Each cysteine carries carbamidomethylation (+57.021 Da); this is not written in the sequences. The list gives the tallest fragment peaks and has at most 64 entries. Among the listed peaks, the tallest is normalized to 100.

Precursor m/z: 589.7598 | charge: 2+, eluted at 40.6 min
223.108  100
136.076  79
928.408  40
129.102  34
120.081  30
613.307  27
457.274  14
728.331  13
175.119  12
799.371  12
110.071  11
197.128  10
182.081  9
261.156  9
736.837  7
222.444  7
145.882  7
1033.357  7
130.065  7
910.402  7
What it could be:
  SYEADQFYR [0.99]
Modifications: none
Chemical formula: C53H71N13O18
Monoisotopic mass: 1177.5040 Da
Explained intensity: 72%
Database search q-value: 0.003
Termini: one end was not made by the enzyme
Order taken from the database: S1-Y2, Q6-Y8
Peak annotations: y1 (175.119), y4 (613.307), y5 (728.331), y6 (799.371), y7 (928.408), y7-18 (910.402), a2 (223.108), imm F (120.081), imm Y (136.076)

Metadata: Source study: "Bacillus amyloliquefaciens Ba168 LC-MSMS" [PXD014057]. In terms of species, the sample is from Bacillus amyloliquefaciens. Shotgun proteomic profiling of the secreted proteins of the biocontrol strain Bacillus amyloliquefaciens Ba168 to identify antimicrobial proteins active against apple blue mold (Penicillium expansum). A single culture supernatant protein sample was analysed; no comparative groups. The sample: strain: Ba168 (CGMCC 6462); material: culture supernatant proteins; medium: inorganic nitrogen medium (glucose, ammonium sulfate); time: 72 h; extract: ammonium sulfate precipitate, tryptic digest. Cleavage enzyme: trypsin. What were the spectra measured on? Q Exactive.